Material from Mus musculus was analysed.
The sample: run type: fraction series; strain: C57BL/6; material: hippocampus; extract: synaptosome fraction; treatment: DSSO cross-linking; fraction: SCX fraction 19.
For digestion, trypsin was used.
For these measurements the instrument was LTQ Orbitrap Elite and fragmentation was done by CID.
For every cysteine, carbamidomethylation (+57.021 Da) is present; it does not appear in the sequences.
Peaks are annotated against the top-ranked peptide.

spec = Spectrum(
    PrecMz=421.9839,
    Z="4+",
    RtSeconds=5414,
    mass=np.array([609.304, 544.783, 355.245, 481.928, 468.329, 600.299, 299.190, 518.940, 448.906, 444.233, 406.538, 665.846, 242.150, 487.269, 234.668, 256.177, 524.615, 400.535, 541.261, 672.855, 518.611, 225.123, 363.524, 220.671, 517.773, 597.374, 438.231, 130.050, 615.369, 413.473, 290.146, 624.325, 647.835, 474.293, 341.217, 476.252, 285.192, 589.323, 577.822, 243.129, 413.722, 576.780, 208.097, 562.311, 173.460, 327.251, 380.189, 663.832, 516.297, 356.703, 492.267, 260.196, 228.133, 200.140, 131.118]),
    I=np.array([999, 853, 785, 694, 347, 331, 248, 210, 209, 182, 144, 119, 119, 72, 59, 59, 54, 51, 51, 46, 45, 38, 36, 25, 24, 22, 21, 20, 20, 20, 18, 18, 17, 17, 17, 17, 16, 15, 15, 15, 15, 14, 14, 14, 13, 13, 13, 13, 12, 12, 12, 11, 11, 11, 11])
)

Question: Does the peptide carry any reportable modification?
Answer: No, none.

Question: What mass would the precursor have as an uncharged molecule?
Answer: 1683.906 Da = 4 × (m/z − 1.00728).

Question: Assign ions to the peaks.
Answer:
y10^2 609.304
y9^2 544.783
b3 355.245
b4 468.329
y10-18^2 600.299
b5^2 299.190
y11^3 444.233
y10^3 406.538
y11^2 665.846
y8^2 487.269
b4^2 234.668
b2 256.177
y9^3 363.524
b5 597.374
y4 474.293
y5 589.323
precursor^3 562.311
a3 327.251
b11^2 663.832
b6^2 356.703
b8^2 492.267
y2 260.196

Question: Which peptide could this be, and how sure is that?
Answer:
  RVVIEDDRIDDVLK | 99%

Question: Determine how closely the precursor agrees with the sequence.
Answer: The calculated m/z comes out at 421.9862, for an error of -5.4 ppm.

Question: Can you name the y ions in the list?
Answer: y2, y4, y5, y8, y9, y10 and y11.